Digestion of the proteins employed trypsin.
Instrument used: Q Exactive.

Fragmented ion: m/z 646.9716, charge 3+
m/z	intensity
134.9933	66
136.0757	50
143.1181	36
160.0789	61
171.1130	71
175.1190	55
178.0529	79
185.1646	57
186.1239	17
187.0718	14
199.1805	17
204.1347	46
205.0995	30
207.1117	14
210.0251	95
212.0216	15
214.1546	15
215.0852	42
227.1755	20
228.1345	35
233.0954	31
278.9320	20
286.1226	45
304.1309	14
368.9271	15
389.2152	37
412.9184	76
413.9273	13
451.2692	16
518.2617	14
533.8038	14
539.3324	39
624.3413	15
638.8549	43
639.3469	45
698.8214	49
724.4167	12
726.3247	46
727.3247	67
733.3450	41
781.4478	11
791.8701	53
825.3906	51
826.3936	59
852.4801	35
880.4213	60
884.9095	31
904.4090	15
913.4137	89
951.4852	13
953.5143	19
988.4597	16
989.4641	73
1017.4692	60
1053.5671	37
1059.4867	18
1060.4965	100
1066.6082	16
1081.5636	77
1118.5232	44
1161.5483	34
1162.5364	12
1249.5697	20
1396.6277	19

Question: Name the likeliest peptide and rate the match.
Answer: LGGESVFMTHFTNEGQGK
Chance of being right: 99%

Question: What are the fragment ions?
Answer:
y2: 204.1347
y4: 389.2152
y5: 518.2617
y7: 733.3450
y8: 880.4213
y9: 1017.4692
y10: 1118.5232
y11: 1249.5697
y12: 1396.6277
y12²⁺: 698.8214
y14²⁺: 791.8701
y16²⁺: 884.9095
y17²⁺: 913.4137
b2: 171.1130
b3: 228.1345
b10: 1059.4867
y2-H2O: 186.1239
b9-H2O: 904.4090
a2: 143.1181

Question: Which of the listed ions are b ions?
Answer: b2, b3 and b10.

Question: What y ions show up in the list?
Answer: y2, y4, y5, y7, y8, y9, y10, y11, y12, y14, y16 and y17.